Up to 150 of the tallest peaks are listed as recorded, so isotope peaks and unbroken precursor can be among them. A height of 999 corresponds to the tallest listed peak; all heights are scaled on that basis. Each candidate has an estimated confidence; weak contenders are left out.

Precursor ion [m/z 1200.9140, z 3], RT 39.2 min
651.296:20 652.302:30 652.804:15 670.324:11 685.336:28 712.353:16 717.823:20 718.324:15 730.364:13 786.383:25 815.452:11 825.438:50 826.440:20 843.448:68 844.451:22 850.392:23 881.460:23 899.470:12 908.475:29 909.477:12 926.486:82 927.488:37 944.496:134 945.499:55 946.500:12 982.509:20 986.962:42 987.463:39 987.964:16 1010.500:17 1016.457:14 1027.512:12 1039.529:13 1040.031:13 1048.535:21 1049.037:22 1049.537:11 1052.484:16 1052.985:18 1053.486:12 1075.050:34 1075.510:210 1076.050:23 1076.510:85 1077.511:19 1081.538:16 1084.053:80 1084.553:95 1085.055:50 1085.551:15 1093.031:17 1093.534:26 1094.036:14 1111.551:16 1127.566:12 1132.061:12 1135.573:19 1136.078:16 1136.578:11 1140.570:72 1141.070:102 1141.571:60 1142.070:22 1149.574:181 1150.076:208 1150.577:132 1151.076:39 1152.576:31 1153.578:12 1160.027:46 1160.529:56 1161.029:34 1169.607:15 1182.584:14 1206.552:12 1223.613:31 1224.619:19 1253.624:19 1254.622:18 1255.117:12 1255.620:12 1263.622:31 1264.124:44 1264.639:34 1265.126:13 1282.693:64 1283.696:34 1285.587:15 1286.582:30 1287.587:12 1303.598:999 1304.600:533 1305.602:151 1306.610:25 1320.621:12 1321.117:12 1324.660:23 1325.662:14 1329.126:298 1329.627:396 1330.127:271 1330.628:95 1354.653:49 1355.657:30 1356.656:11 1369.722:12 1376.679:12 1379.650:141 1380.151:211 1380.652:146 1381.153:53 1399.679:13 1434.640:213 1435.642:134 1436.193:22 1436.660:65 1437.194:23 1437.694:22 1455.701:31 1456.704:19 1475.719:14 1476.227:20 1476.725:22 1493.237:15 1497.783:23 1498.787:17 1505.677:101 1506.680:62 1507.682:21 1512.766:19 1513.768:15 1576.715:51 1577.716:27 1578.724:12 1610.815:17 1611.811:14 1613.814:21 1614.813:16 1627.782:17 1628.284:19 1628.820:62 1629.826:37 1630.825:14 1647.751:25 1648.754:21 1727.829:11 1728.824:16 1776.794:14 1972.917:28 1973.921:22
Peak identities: 651.296 = y6, 850.392 = y8 +AQ, 1075.510 = y10 +PQ, 1206.552 = y11 +M, 1303.598 = y12 +P, 652.302 = y12++, 1434.640 = y13 +M, 717.823 = y13++, 1505.677 = y14 +A, 1576.715 = y15 +A, 1647.751 = y16 +A, 1776.794 = y17 +E, 1972.917 = y19 +PV, 986.962 = y19++, 1052.484 = y20++ +M, 1160.027 = y22++ +SQ, 1329.126 = y25++ +PQI, 1379.650 = y26++ +T, 1436.193 = y27++ +I, 730.364 = b6, 843.448 = b7 +I, 944.496 = b8 +T, 1169.607 = b10 +PQ, 1282.693 = b11 +I, 1369.722 = b12 +S, 1497.783 = b13 +Q, 1628.820 = b14 +M, 1048.535 = b19++, 1084.053 = b20++ +A, 1149.574 = b21++ +M, 1263.622 = b23++ +PM, 1475.719 = b27++, 1727.829 = b32++, 1285.587 = y12-H2O, 1286.582 = y12-NH3, 1320.621 = y25-NH3++, 712.353 = b6-H2O, 825.438 = b7-H2O, 926.486 = b8-H2O, 1152.576 = b10-NH3, 1610.815 = b14-H2O, 1039.529 = b19-H2O++, 1075.050 = b20-H2O++, 1140.570 = b21-H2O++, 815.452 = a7, 685.336 = int(PQISQM), 652.804 = y12++ M+1, 718.324 = y13++ M+1, 826.440 = b7-H2O M+1, 844.451 = b7 M+1, 927.488 = b8-H2O M+1, 945.499 = b8 M+1, 946.500 = b8 M+2, 987.463 = y19++ M+1, 987.964 = y19++ M+2, 1040.031 = b19-H2O++ M+1, 1049.037 = b19++ M+1, 1049.537 = b19++ M+2, 1052.985 = y20++ M+1, 1053.486 = y20++ M+2, 1076.510 = y10 M+1, 1077.511 = y10 M+2, 1084.553 = b20++ M+1, 1085.055 = b20++ M+2, 1085.551 = b20++ M+3, 1141.070 = b21-H2O++ M+1, 1141.571 = b21-H2O++ M+2, 1142.070 = b21-H2O++ M+3, 1150.076 = b21++ M+1, 1150.577 = b21++ M+2, 1151.076 = b21++ M+3, 1153.578 = b10-NH3 M+1, 1160.529 = y22++ M+1, 1161.029 = y22++ M+2, 1264.124 = b23++ M+1, 1283.696 = b11 M+1, 1287.587 = y12-NH3 M+1, 1304.600 = y12 M+1, 1305.602 = y12 M+2, 1306.610 = y12 M+3, 1321.117 = y25-NH3++ M+1, 1329.627 = y25++ M+1, 1330.127 = y25++ M+2, 1330.628 = y25++ M+3, 1380.151 = y26++ M+1, 1380.652 = y26++ M+2, 1381.153 = y26++ M+3, 1435.642 = y13 M+1, 1476.227 = b27++ M+1, 1476.725 = b27++ M+2, 1498.787 = b13 M+1, 1506.680 = y14 M+1, 1507.682 = y14 M+2, 1577.716 = y15 M+1, 1578.724 = y15 M+2, 1611.811 = b14-H2O M+1, 1629.826 = b14 M+1, 1630.825 = b14 M+2, 1648.754 = y16 M+1, 1973.921 = y19 M+1
Candidate: EKETEIITPQISQMPVEAAAMPMPQAQSTDSNK
ID confidence: 0.99
Modifications: none; Calculated mass: 3599.7157 Da; Mass error: +1.2 ppm; Backbone bonds with an ion: 19 of 32; Protein's organism: Staphylococcus aureus; Residues the ladder does not order: E1-I6, P9-Q10, P15-V16, P24-Q25, A26-Q27, S28-N32

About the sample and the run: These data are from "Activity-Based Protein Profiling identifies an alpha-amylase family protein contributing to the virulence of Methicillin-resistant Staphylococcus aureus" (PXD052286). The sample analysed here came from Staphylococcus aureus. Conditions of this sample: strain: USA300 JE2; material: cells; medium: tryptic soy agar with 100 mM MgCl2; time: 24 h growth; extract: streptavidin enrichment of probe-labelled proteins. Protease for the digest: trypsin. Setup: LTQ Orbitrap, CID.